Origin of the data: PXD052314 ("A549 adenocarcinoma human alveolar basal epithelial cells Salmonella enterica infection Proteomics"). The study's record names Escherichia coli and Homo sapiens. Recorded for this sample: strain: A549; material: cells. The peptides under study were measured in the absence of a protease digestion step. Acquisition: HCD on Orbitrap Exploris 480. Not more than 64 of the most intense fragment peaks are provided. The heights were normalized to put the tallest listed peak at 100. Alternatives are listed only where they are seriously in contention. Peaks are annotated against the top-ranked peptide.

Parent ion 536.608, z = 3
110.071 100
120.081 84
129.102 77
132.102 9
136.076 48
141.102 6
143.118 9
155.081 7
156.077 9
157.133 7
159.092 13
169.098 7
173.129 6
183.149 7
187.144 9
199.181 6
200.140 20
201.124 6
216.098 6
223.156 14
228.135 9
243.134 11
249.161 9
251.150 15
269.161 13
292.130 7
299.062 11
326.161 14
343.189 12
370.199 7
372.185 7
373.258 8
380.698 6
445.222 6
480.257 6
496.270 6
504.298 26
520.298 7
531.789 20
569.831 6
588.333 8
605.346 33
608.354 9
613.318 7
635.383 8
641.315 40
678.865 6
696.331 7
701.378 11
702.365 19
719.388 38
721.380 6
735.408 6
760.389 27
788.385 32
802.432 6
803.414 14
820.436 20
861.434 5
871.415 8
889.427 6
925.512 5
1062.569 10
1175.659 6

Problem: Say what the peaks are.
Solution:
mz,ion
373.26,y3 +RVV
504.30,y4 +M
605.35,y5 +T
719.39,y6 +N
820.44,y7 +T
343.19,b2 +WR
641.32,b6
788.39,b7 +F
889.43,b8 +T
445.22,b8^2
696.33,b12^2
701.38,y6-H2O
702.37,y6-NH3
802.43,y7-H2O
803.41,y7-NH3
326.16,b2-NH3
871.42,b8-H2O
613.32,a6
760.39,a7
861.43,a8
155.08,int. PG
216.10,int. TN
292.13,int. SGF
120.08,Imm-F
159.09,Imm-W

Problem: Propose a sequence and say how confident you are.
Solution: WRPGSGFTNTMRVV
Estimated probability: 99%
Alternative assignments: nothing close

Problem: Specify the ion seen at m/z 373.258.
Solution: The peak at m/z 373.258 is y3: the last 3 residues (RVV), charge 1+.